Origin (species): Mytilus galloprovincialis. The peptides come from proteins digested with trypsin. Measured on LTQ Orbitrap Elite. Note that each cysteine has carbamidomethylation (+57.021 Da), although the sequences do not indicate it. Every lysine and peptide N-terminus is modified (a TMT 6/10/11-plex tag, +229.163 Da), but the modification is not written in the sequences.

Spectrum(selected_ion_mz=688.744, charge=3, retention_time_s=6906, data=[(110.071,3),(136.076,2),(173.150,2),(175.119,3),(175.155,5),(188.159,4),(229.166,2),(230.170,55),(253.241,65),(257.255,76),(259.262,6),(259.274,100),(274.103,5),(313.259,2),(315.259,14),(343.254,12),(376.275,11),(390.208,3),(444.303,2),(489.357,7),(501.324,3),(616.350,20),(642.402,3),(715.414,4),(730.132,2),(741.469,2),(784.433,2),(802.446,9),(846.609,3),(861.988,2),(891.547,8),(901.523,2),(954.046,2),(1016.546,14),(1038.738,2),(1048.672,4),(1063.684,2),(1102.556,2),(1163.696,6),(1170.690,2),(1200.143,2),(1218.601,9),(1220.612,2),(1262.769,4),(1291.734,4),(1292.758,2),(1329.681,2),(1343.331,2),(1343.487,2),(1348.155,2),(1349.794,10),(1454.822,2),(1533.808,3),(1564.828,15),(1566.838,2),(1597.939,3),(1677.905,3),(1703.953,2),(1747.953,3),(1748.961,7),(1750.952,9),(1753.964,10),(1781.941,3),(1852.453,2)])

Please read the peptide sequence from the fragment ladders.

A neutral mass of 2063.210 Da follows from the precursor at m/z 688.744 with charge 3+.

y series | from C-terminus | start H2O + H+ (19.018):
y1 376.275: +357.257 = K(+229.16)
y2 489.357: +113.082 = L/I
y3 846.609: +357.252 = K(+229.16)
y5 1048.672: +202.063 = a gap that could be A + M, or D + S
y6 1163.696: +115.024 = D
y7 1262.769: +99.073 = V
y8 1349.794: +87.025 = S
Last y ion to whole peptide (MH+): 714.42 = an unresolved gap

b series from the N-terminal end, starting value H+ (1.007):
b1 343.254: +342.247 = L/I with the terminal +229.16
b2 444.303: +101.049 = T
b3 501.324: +57.021 = G
b4 616.350: +115.026 = D
b5 715.414: +99.064 = V
b6 802.446: +87.032 = S
b7 901.523: +99.077 = V
b8 1016.546: +115.023 = D
b10 1218.601: +202.055 = a gap that could be D + S
Remaining mass between the last b ion and MH+ - H2O: 827.61 = an unresolved gap

From these steps alone: LTGDVSVD{202.055}KLK. Any L could be I.

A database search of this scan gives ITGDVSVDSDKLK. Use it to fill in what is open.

- SD: calculated 202.059, observed 202.055
Calculated mass 2063.208 Da; observed 2063.210 Da.

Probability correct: 0.99
Interpreted peaks: y(1) 376.275, y(2) 489.357, y(3) 846.609, y(5) 1048.672, y(6) 1163.696, y(7) 1262.769, y(8) 1349.794, b(1) 343.254, b(2) 444.303, b(3) 501.324, b(4) 616.350, b(5) 715.414, b(6) 802.446, b(7) 901.523, b(8) 1016.546, b(10) 1218.601, y(12)-H2O 1703.953, b(6)-H2O 784.433, a(1) 315.259, internal TGD 274.103, whole tag 230.170